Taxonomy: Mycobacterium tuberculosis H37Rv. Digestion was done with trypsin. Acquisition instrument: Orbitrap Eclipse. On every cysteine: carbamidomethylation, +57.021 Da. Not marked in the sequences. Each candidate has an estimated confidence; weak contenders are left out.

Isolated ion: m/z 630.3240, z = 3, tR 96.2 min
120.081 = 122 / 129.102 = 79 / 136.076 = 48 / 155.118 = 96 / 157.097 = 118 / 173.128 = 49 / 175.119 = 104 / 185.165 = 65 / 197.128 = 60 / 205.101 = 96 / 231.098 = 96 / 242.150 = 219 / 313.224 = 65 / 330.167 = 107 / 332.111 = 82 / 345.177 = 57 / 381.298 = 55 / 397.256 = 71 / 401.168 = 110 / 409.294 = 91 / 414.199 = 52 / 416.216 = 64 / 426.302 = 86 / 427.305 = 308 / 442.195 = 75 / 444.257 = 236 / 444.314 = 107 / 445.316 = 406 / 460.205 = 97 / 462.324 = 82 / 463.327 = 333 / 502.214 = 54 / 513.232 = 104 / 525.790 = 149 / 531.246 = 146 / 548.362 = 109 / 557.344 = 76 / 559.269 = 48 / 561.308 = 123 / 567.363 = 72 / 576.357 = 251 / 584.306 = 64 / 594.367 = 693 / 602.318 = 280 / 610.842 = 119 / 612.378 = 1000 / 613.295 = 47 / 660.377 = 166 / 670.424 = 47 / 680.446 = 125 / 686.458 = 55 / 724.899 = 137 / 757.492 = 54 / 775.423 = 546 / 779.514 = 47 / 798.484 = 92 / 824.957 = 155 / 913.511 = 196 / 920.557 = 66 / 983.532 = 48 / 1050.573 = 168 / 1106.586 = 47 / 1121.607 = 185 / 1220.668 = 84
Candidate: TMTEEQFDQVIAVHLK, 90%
Mods: none; Monoisotopic mass: 1887.9400 Da; Precursor mass error: +5.4 ppm; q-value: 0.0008; Protein: Uncharacterized oxidoreductase Rv1350 (fabG2, P9WGR9); Location: 101-116; Species: Mycobacterium tuberculosis
Peak assignments:
120.081 = 122 [immonium F] / 129.102 = 79 [y1-H2O+] / 136.076 = 48 [unassigned] / 155.118 = 96 [unassigned] / 157.097 = 118 [unassigned] / 173.128 = 49 [unassigned] / 175.119 = 104 [unassigned] / 185.165 = 65 [unassigned] / 197.128 = 60 [unassigned] / 205.101 = 96 [a2+] / 231.098 = 96 [unassigned] / 242.150 = 219 [unassigned] / 313.224 = 65 [unassigned] / 330.167 = 107 [unassigned] / 332.111 = 82 [unassigned] / 345.177 = 57 [unassigned] / 381.298 = 55 [unassigned] / 397.256 = 71 [y3+] / 401.168 = 110 [unassigned] / 409.294 = 91 [unassigned] / 414.199 = 52 [unassigned] / 416.216 = 64 [unassigned] / 426.302 = 86 [unassigned] / 427.305 = 308 [unassigned] / 442.195 = 75 [unassigned] / 444.257 = 236 [unassigned] / 444.314 = 107 [unassigned] / 445.316 = 406 [unassigned] / 460.205 = 97 [unassigned] / 462.324 = 82 [unassigned] / 463.327 = 333 [unassigned] / 502.214 = 54 [unassigned] / 513.232 = 104 [unassigned] / 525.790 = 149 [unassigned] / 531.246 = 146 [unassigned] / 548.362 = 109 [unassigned] / 557.344 = 76 [unassigned] / 559.269 = 48 [unassigned] / 561.308 = 123 [unassigned] / 567.363 = 72 [y5+] / 576.357 = 251 [unassigned] / 584.306 = 64 [unassigned] / 594.367 = 693 [unassigned] / 602.318 = 280 [unassigned] / 610.842 = 119 [unassigned] / 612.378 = 1000 [unassigned] / 613.295 = 47 [unassigned] / 660.377 = 166 [unassigned] / 670.424 = 47 [unassigned] / 680.446 = 125 [y6+] / 686.458 = 55 [unassigned] / 724.899 = 137 [unassigned] / 757.492 = 54 [unassigned] / 775.423 = 546 [unassigned] / 779.514 = 47 [y7+] / 798.484 = 92 [unassigned] / 824.957 = 155 [unassigned] / 913.511 = 196 [unassigned] / 920.557 = 66 [unassigned] / 983.532 = 48 [unassigned] / 1050.573 = 168 [unassigned] / 1106.586 = 47 [unassigned] / 1121.607 = 185 [unassigned] / 1220.668 = 84 [unassigned]
Probably co-isolated: AGLVTEVVAHDQLLPTAR/3 at m/z 630.69, with y1+ 175.12, b3+ 242.15, y4+ 444.26, y5+ 557.34, y6+ 670.42, y7+ 798.48, y8+ 913.51, y9+ 1050.57, y10+ 1121.61, y11+ 1220.67